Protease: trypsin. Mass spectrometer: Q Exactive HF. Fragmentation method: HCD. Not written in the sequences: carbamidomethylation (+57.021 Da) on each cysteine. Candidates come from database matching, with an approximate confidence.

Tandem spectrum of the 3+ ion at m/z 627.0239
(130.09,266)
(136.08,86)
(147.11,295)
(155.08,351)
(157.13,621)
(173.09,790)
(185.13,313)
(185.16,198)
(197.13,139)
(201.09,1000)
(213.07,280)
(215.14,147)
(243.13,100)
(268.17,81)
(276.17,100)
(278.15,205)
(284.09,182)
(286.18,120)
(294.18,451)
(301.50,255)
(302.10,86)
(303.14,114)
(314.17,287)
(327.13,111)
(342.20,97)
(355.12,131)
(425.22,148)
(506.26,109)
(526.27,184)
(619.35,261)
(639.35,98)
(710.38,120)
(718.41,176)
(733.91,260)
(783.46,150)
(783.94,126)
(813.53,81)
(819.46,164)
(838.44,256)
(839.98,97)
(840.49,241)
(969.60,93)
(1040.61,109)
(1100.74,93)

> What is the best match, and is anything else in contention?
AELVYRPVIGAALTMFK
Conf.: 99%

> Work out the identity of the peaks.
130.09  y1-NH3+
136.08  imm(Y)
147.11  y1+
157.13  internal AL-CO
173.09  a2+
185.13  internal AL
197.13  internal PV
201.09  b2+
215.14  internal LT
243.13  internal EL
276.17  y2-H2O+
286.18  a3+
294.18  y2+
314.17  b3+
342.20  internal ELV
425.22  y3+
526.27  y4+
639.35  y5+
710.38  y6+
733.91  y13++
783.46  y14++
838.44  y8+
839.98  y15++

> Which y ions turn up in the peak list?
y1, y2, y3, y4, y5, y6, y8, y13, y14 and y15.

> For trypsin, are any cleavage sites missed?
No missed sites.